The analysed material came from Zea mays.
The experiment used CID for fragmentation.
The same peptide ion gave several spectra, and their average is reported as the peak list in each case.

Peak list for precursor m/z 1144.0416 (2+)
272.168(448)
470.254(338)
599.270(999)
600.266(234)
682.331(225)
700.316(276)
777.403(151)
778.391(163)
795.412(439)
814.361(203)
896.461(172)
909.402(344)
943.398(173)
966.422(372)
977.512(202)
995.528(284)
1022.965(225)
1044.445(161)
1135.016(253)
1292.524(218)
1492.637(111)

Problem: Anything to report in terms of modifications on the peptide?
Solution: Yes. Modification list: oxidation on M11.

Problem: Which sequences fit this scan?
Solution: ELINPDITVTM(+15.99)TENTPDDPR (confidence 99%)

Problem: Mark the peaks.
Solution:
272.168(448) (y2)
470.254(338) (b4)
599.270(999) (y5)
600.266(234) (y5 isotope)
682.331(225) (b6)
700.316(276) (y6)
777.403(151) (b7-H2O)
778.391(163) (b7-NH3)
795.412(439) (b7)
814.361(203) (y7)
896.461(172) (b8)
909.402(344) (y16++)
943.398(173) (y8)
966.422(372) (y17++)
977.512(202) (b9-H2O)
995.528(284) (b9)
1022.965(225) (y18++)
1044.445(161) (y9)
1135.016(253) (parent-H2O++)
1292.524(218) (y11)
1492.637(111) (y13)

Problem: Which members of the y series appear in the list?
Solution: y2, y5, y6, y7, y8, y9, y11, y13, y16, y17 and y18.

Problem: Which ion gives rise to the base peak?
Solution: m/z 599.270 is due to y5, that is, the last 5 residues (PDDPR), charge 1+.

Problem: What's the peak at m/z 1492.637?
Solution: m/z 1492.637 is due to y13, that is, the last 13 residues (TVTMTENTPDDPR), charge 1+.